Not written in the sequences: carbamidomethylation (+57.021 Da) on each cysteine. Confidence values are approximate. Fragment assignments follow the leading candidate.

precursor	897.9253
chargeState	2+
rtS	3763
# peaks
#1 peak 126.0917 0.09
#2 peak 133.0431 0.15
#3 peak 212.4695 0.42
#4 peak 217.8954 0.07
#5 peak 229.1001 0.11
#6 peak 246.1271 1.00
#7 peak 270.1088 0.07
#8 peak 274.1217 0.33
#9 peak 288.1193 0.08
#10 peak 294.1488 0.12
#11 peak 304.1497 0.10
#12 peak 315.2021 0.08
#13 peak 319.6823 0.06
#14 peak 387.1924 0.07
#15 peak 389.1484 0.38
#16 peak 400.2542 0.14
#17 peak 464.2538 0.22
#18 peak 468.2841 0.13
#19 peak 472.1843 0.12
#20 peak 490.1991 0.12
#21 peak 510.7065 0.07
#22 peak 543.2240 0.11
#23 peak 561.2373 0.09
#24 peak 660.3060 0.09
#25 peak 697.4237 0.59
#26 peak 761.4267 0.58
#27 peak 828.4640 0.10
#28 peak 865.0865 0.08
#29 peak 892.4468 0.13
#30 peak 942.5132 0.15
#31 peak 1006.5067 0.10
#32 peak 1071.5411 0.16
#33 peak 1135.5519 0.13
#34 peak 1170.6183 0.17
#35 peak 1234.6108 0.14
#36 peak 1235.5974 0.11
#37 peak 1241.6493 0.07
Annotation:
mz,ion
294.1488,y2
464.2538,y3
761.4267,y6
892.4468,y7
1006.5067,y8
1135.5519,y9
1234.6108,y10
274.1217,b2
389.1484,b3
490.1991,b4
561.2373,b5
660.3060,b6
400.2542,y3-CH4SO
697.4237,y6-CH4SO
828.4640,y7-CH4SO
942.5132,y8-CH4SO
1170.6183,y10-CH4SO
1241.6493,y11-CH4SO
472.1843,b4-H2O
543.2240,b5-H2O
133.0431,a1
246.1271,a2
229.1001,internal MP
270.1088,internal DTA-H2O
288.1193,internal DTA
468.2841,internal PSLK(ac)
126.0917,K(ac)-NH3 immonium
Leading candidate: CLDTAVENMPSLK(ac)M(ox)K
Certainty: 99%
Runners-up: n/a
Molecular formula: C74H127N19O26S3
Calculated mass: 1793.8362 Da
Error: -0.1 ppm
Intensity explained: 82%
Neutral mass: 1793.836 Da
Peptide ends: one end was not made by the enzyme

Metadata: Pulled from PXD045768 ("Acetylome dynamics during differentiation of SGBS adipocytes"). The sample was obtained from Homo sapiens. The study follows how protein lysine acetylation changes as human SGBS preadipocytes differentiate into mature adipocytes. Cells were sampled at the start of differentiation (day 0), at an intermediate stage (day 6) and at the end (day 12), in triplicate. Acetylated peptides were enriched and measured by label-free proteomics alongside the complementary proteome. Sample conditions: strain: SGBS; material: differentiating adipocytes (cells); treatment: adipogenic differentiation; extract: acetyl-lysine immunoaffinity enriched peptides. Digestion of the proteins employed trypsin. Note that the instrument was Q Exactive HF.